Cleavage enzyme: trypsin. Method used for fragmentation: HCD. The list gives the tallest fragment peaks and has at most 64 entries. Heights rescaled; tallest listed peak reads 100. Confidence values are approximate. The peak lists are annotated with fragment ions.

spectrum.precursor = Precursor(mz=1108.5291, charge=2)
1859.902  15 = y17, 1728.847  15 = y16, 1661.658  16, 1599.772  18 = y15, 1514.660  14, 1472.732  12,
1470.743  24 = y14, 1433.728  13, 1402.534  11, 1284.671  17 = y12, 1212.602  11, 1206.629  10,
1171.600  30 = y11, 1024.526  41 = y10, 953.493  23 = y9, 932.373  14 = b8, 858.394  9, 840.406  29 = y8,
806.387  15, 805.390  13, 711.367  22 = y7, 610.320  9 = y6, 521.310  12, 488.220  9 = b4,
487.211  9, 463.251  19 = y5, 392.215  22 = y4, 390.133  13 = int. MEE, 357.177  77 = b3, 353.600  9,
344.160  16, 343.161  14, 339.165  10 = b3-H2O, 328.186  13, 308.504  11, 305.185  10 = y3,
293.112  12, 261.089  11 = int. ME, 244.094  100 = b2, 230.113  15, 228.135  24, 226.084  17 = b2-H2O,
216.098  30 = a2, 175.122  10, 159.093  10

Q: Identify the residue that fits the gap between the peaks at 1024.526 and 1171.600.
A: Measured gap 147.074 versus residue mass 147.068: a match to phenylalanine (F).

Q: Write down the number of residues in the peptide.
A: Residue count: 20.

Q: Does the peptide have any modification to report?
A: Negative.

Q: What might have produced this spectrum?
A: NEIMEEGELFAIETFASTGK
P(correct): 0.99

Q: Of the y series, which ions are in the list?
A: y3, y4, y5, y6, y7, y8, y9, y10, y11, y12, y14, y15, y16 and y17.

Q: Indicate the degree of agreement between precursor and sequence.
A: The deviation from the calculated m/z of 1108.5250 is +3.7 ppm.

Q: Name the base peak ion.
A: What appears at m/z 244.094 is b2, namely the first 2 residues (NE), charge 1+.

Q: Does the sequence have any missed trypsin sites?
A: No, none.